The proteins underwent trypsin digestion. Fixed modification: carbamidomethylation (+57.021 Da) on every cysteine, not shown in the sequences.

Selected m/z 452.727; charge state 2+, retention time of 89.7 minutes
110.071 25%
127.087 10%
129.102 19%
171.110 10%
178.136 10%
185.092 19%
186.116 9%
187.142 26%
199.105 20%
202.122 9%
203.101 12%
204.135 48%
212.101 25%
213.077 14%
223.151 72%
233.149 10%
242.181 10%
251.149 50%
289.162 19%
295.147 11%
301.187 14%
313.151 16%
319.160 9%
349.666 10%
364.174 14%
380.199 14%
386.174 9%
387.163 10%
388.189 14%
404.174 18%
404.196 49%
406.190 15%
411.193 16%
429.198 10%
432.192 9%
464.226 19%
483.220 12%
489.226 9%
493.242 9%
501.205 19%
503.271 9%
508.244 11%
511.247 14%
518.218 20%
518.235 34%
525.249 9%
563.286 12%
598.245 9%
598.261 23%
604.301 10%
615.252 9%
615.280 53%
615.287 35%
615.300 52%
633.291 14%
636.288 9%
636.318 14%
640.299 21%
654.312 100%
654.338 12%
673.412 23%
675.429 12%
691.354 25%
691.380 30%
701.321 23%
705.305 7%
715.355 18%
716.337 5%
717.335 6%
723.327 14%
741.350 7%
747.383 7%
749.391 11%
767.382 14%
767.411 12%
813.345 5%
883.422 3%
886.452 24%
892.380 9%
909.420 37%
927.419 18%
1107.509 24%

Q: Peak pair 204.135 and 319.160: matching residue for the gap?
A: The match is asparagine (N) with deamidation: gap 115.025, residue mass 115.027.

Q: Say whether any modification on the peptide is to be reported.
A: Yes; deamidation on N6.

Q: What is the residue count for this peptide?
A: Its length is 8 residues.

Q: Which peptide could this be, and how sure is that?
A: HIFTSN[Deamidated]GK
Posterior probability: 98%

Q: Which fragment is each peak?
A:
110.071	immonium H
129.102	y1-H2O
204.135	y2
223.151	a2
251.149	b2
319.160	y3
406.190	y4
489.226	y5-H2O
636.288	y6-H2O
654.312	y6
701.321	b6
767.382	y7

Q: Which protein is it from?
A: L-lactate permease (BB432_06610, A0AAX0RJG7, Helicobacter pylori), residues 272 to 279; number of other genes with the same peptide: 12.

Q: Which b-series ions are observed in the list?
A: b2 and b6.

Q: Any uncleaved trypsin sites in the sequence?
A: Missed sites: 0.

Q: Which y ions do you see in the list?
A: y2, y3, y4, y6 and y7.